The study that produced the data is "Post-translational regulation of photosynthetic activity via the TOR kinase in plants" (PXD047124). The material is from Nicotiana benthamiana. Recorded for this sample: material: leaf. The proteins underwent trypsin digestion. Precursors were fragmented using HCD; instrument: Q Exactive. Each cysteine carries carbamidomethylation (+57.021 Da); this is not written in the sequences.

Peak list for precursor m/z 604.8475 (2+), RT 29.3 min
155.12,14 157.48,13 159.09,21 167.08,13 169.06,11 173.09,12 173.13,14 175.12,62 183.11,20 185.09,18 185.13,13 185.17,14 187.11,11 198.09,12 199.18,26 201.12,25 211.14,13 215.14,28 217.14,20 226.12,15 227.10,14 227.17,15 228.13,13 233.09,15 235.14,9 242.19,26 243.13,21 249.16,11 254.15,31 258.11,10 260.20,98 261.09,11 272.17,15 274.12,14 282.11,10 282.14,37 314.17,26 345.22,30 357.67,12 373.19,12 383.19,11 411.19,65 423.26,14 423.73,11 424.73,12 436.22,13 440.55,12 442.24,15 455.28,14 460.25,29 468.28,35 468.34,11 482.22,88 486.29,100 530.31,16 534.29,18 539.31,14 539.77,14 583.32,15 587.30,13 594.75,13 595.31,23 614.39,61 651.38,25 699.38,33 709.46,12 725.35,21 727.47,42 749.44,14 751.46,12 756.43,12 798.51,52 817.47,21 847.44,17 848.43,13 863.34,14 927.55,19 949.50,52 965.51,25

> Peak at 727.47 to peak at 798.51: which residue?
Delta = 71.04; match: alanine (A) (residue mass 71.04).

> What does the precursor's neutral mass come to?
Result 1207.680 Da; calc: (m/z − 1.00728) × 2.

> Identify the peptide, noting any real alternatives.
(-17.03)-QGLEALKPELK (99%)

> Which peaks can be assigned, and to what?
* 486.29 = y4
* 260.20 = y2
* 482.22 = b5
* 411.19 = b4
* 614.39 = y5
* 798.51 = y7
* 949.50 = b9
* 727.47 = y6
* 282.14 = b3
* 468.28 = y4-18
* 254.15 = a3
* 215.14 = internal-LE-28
* 314.17 = internal-LEA
* 242.19 = y2-18
* 595.31 = b6
* 243.13 = internal-LE
* 927.55 = y8
* 455.28 = y8-18^2
* 227.10 = internal-PE
* 185.13 = internal-AL
* 709.46 = y6-18
* 169.06 = b2
* 383.19 = a4

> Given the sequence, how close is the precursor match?
Theoretical m/z 604.8479; mass error -0.7 ppm.

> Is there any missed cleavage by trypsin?
No missed sites.

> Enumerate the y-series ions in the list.
y2, y4, y5, y6, y7 and y8.

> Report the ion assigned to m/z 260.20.
The peak at m/z 260.20 belongs to y2, i.e. the last 2 residues (LK), charge 1+.